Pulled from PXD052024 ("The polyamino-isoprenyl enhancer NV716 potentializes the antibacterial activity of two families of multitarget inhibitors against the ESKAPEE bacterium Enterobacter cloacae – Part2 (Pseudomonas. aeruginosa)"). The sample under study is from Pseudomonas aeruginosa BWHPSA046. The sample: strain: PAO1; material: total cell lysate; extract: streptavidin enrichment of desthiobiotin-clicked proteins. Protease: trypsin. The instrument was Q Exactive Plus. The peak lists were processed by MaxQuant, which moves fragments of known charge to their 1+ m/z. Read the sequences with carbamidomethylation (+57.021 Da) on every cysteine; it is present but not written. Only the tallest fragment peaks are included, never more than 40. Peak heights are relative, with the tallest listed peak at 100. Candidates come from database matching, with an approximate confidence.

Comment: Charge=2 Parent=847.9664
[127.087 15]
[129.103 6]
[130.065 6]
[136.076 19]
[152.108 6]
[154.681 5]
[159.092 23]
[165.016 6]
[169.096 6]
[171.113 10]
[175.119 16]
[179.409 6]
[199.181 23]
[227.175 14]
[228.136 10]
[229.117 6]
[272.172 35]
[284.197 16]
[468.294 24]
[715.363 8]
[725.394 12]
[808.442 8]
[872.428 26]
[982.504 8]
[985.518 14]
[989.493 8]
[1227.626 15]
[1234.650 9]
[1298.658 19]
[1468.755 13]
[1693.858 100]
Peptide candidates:
* LIGLANQIM(ox)EQPVPR - confident
Source protein: Aspartokinase (lysC, O69077); Location: 50-64; Protein's organism: Pseudomonas aeruginosa; Measured neutral mass: 1693.918 Da; Residues the ladder does not order: A5-Q7, E10-Q11, P12-V13
Interpreted peaks: 175.12 y1 +R, 272.17 y2 +P, 468.29 y4 +PV, 725.39 y6 +EQ, 872.43 y7 +M(ox), 985.52 y8 +I, 1298.66 y11 +ANQ, 1468.76 y13 +GL, 227.18 b2 +LI, 284.20 b3 +G, 1227.63 b11, 1234.65 y11-CH4SO, 199.18 a2, 171.11 internal IG